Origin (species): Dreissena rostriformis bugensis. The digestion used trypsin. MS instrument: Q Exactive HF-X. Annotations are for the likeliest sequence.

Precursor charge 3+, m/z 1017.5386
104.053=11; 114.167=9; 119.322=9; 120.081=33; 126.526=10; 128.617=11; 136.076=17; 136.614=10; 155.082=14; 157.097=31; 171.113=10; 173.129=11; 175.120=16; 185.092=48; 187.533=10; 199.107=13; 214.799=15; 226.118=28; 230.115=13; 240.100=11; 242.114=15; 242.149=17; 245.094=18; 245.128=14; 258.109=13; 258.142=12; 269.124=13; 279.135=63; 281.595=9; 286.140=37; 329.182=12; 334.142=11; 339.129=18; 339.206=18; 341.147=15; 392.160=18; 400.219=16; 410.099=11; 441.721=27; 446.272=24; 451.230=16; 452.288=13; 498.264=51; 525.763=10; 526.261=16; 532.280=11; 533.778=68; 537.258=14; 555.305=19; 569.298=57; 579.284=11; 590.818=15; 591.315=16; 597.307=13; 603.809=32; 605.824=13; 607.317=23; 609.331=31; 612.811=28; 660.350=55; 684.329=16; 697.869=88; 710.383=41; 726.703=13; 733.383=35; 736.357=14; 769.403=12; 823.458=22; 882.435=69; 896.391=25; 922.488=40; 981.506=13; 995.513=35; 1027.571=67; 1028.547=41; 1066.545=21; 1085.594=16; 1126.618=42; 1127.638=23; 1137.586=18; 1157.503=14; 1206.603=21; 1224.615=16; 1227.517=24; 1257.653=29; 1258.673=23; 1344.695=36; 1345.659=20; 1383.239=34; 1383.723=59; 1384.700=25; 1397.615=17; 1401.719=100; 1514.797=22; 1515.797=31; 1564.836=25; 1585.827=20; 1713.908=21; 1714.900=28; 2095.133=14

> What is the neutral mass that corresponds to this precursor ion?
3049.594 Da, found by subtracting 1.00728 from the m/z and multiplying the difference by 3.

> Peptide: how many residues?
Length: 33 residues.

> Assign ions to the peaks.
104.053 imm. M; 120.081 imm. F; 136.076 imm. Y; 155.082 internal-PG; 157.097 a(2); 171.113 internal-VA; 185.092 b(2); 199.107 internal-PT; 230.115 internal-AAS; 242.149 internal-VAA; 258.142 a(3); 269.124 internal-PGGG; 286.140 b(3); 329.182 internal-SVAA; 446.272 y(4); 555.305 y(10)-NH3++; 609.331 y(5); 710.383 y(6); 823.458 y(7); 882.435 b(11); 922.488 y(30)+++; 995.513 b(12); 1027.571 y(9); 1028.547 y(21)++; 1066.545 b(13); 1126.618 y(10); 1137.586 b(14); 1206.603 b(15)-H2O; 1224.615 b(15); 1257.653 y(11); 1344.695 y(12); 1383.239 y(30)++; 1383.723 y(13)-H2O; 1384.700 y(13)-NH3; 1401.719 y(13); 1514.797 y(14); 1515.797 y(14) 13C; 1585.827 y(15); 1713.908 y(17); 1714.900 y(17) 13C

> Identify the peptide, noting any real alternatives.
SPTPGGGSVAALAASLGAALGSMVGFLTYGNKK
Conf.: 99%